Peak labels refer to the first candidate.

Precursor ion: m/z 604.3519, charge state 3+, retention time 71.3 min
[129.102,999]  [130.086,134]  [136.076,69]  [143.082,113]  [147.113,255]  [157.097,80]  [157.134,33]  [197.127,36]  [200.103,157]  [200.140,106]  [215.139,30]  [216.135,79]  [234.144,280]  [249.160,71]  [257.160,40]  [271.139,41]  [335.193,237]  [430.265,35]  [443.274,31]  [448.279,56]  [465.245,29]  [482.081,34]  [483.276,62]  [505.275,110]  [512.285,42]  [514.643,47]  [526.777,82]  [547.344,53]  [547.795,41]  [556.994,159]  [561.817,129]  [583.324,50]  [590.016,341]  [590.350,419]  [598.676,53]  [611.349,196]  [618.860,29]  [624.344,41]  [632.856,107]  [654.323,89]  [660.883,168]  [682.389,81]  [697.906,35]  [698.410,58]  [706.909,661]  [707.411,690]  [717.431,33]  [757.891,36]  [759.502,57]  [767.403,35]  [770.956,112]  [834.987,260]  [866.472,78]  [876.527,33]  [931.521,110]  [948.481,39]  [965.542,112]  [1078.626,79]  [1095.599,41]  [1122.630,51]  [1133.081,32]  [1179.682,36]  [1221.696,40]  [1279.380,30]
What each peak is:
147.113 → y1 +K
234.144 → y2 +S
335.193 → y3 +T
448.279 → y4 +I
547.344 → y5 +V
759.502 → y7 +LV
706.909 → y13 2+
770.956 → y14 2+ +K
834.987 → y16 2+ +GA
556.994 → y16 3+
143.082 → b1 +(carb)-V
200.103 → b2 +G
271.139 → b3 +A
526.777 → b10 2+
583.324 → b11 2+ +L
632.856 → b12 2+ +V
682.389 → b13 2+ +V
129.102 → y1-H2O
130.086 → y1-NH3
216.135 → y2-H2O
430.265 → y4-H2O
697.906 → y13-H2O 2+
624.344 → b12-NH3 2+
598.676 → precursor-NH3 3+
257.160 → GAK internal
654.323 → PGREVD internal
698.410 → y13-H2O 2+ iso1
707.411 → y13 2+ iso1
Peptide: (carb)-VGAKPGREVDLVVITSK [85%] or something unlisted [15%]
Elemental formula: C79H139N23O25 | Calculated mass: 1810.0312 Da | Precursor mass error: +1.4 ppm | Bonds covered: 11 of 16 | Order not shown by the fragments: P5-D10

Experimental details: Species of origin: Trichoplusia ni. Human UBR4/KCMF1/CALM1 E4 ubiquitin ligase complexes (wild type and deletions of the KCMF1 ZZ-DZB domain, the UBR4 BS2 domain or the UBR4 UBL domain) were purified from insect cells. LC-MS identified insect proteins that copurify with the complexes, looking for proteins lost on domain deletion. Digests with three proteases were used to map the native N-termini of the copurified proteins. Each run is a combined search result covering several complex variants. Experimental condition: strain: High Five cells; material: purified recombinant human UBR4/KCMF1/CALM1 complex with copurified insect proteins; extract: HisTrap affinity and size-exclusion purification. The protein sample was treated with trypsin for digestion. Measured on Orbitrap Exploris 480 (HCD).